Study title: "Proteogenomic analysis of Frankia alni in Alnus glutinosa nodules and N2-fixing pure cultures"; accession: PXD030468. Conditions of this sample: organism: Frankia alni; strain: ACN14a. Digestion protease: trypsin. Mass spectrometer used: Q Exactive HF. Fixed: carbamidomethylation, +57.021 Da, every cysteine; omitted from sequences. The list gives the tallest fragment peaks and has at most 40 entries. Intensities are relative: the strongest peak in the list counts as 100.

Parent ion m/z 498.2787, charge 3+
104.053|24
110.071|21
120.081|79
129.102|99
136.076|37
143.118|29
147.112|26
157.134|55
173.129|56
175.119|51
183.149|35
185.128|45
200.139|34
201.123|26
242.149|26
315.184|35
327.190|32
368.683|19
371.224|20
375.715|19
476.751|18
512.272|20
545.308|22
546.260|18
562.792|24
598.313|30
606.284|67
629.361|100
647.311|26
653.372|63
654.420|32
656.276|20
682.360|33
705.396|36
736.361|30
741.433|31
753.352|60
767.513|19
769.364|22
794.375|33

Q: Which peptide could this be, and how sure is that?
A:
- ALIATAGNVHAAVER	99%

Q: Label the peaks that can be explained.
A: y(1) at 175.119, y(5) at 545.308, y(6) at 682.360, y(9)^2+ at 476.751, y(10)^2+ at 512.272, y(11)^2+ at 562.792, y(12)^2+ at 598.313, b(2) at 185.128, a(2) at 157.134, int. AAV at 242.149, Imm-H at 110.071

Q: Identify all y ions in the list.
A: y1, y5, y6, y9, y10, y11 and y12.

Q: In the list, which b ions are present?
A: b2.

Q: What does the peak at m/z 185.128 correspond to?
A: The ion observed at m/z 185.128 is b(2). It represents the first 2 residues (AL), charge 1+.

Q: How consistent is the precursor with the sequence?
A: Since the calculated m/z is 498.2792, the error works out to -1.0 ppm.